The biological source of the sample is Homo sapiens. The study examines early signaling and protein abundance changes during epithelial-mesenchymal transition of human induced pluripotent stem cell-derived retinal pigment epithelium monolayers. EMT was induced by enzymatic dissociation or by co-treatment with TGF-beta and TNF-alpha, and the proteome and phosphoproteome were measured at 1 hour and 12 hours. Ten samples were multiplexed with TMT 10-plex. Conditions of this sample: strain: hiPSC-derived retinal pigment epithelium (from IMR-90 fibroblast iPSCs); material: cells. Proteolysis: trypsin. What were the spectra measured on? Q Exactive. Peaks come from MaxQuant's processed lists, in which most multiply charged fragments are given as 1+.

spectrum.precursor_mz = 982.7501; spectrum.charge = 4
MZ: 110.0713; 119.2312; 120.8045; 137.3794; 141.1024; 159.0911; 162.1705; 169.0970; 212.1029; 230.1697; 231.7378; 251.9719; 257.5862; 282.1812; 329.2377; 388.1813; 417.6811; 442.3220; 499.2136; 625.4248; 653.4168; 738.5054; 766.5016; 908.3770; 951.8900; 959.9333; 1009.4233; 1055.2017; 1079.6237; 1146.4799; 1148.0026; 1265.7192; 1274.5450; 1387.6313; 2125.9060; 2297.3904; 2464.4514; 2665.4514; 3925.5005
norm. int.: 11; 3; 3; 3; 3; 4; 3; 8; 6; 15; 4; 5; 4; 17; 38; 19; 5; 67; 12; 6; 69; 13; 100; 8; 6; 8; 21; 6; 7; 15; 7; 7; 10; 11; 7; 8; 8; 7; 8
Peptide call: [+229.1629]-VIPNLPSEGQPALVEVHSMEALLQHTSEQEEMR
Certainty: good, 90%
Other possibilities: nothing close
Calculated monoisotopic mass: 3926.9709 Da
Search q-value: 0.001
Protein: Protein transport protein Sec16A (SEC16A, O15027)
Species: Homo sapiens
Stretches of unproven order: P3-N4, P6-E8, G9-H17, S18-L22, S27-R33
Marked peaks: Imm-H 110.0713, internal PA-CO 141.1024, internal PA 169.0970, internal PN 212.1029, whole tag 230.1697, internal PAL 282.1812, b1 329.2377, b2 442.3220, internal PSEGQ 499.2136, a4 625.4248, b4 653.4168, a5 738.5054, b5 766.5016, y7 908.3770, y16++ 959.9333, y8 1009.4233, b8 1079.6237, y9 1146.4799, y10 1274.5450, y11 1387.6313